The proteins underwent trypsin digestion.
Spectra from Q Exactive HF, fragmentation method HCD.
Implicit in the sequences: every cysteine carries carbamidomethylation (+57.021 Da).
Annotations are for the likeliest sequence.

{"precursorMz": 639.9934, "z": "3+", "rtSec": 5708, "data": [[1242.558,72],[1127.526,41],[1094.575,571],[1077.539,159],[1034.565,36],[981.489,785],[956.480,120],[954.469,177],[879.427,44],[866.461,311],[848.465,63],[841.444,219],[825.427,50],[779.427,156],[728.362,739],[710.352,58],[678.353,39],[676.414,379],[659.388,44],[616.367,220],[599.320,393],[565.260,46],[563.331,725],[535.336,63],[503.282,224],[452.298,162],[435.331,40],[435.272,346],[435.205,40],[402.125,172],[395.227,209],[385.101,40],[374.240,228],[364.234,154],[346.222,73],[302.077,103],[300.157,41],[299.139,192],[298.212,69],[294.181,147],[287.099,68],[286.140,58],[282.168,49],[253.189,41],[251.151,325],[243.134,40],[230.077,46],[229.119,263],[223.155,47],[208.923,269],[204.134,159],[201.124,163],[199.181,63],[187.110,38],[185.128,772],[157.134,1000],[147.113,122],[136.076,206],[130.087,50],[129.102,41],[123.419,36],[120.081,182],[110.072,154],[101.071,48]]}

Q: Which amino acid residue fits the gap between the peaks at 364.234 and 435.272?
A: The residue matching the gap of 71.038 is alanine (A), residue mass 71.037.

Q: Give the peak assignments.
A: int(LA-CO) (157.134); int(LA) (185.128); y6 (728.362); b5 (563.331); y5 (599.320); b6 (676.414); b4 (435.272); b2 (251.151); int(LN(+0.98)) (229.119); y7 (841.444); y3 (395.227); imm. F (120.081); int(N(+0.98)GND) (402.125); int(LN(+0.98)-CO) (201.124); b10 (1077.539); b3 (364.234); imm. H (110.072); y2 (294.181); y1 (147.113); y8 (956.480); b3-H2O (346.222); y11 (1242.558); int(LLA) (298.212); int(N(+0.98)GN) (287.099); b8 (848.465); a5 (535.336); y6-H2O (710.352); int(LN(+0.98)G) (286.140); y1-NH3 (130.087); b5^2+ (282.168); imm. Q (101.071); a2 (223.155); int(ND) (230.077); b6-NH3 (659.388); int(IEG) (300.157); y10 (1127.526); y1-H2O (129.102); int(IE) (243.134)

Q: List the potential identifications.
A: HLLAQLN(+0.98)GNDIEGFTFK
P(correct): 98%

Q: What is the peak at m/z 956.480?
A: At m/z 956.480 the ion is y8, which denotes the last 8 residues (DIEGFTFK), charge 1+.

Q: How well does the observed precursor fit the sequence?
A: We calculate m/z 639.9950, so the error is -2.5 ppm.